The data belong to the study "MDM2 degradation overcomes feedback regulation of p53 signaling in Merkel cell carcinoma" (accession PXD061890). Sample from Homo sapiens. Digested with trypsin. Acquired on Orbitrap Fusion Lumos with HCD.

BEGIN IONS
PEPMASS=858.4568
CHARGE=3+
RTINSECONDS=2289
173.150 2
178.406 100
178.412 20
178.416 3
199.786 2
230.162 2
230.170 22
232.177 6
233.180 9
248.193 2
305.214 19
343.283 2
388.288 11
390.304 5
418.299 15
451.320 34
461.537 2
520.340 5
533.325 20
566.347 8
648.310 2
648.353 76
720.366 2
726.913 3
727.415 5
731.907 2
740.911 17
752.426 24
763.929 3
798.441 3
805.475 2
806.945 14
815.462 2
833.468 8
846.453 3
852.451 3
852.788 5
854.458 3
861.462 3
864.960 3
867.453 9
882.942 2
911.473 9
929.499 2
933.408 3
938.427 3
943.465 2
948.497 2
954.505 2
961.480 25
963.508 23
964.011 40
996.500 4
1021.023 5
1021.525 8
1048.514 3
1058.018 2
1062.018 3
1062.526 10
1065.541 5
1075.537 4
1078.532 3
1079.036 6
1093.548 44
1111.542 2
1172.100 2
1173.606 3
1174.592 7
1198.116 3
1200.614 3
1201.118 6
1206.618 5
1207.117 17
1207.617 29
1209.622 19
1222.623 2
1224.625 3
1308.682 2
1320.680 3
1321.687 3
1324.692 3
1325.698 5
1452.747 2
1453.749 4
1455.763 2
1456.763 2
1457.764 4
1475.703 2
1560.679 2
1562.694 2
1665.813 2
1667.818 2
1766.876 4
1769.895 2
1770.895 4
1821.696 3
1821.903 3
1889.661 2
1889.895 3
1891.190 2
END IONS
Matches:
1) (+304.21)-IDDPTDSK(+304.21)PEDWDK(+304.21)	99%
Formula: C95[13C]21H180N20[15N]6O38
Precursor error: +0.3 ppm
Cleavages seen: 12 of 13
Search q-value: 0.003
Measured neutral mass: 2572.349 Da
Order not fixed by the main ion series: P4-T5
Peak annotations:
451.320 → y1
566.347 → y2
752.426 → y3
867.453 → y4
996.500 → y5
1093.548 → y6
806.945 → y8 2+
963.508 → y11 2+
1021.023 → y12 2+
1078.532 → y13 2+
418.299 → b1
533.325 → b2
648.353 → b3
846.453 → b5
961.480 → b6
1048.514 → b7
740.911 → b8 2+
911.473 → b11 2+
1062.018 → b13 2+
1075.537 → y6-H2O
954.505 → y11-H2O 2+
943.465 → b6-H2O
731.907 → b8-H2O 2+
390.304 → a1
852.451 → prec-H2O 3+
852.788 → prec-NH3 3+
520.340 → int(SK(+304.21))
833.468 → int(PTDSK(+304.21))
305.214 → tag ion
964.011 → y11 2+ M+1
1021.525 → y12 2+ M+1
1079.036 → y13 2+ M+1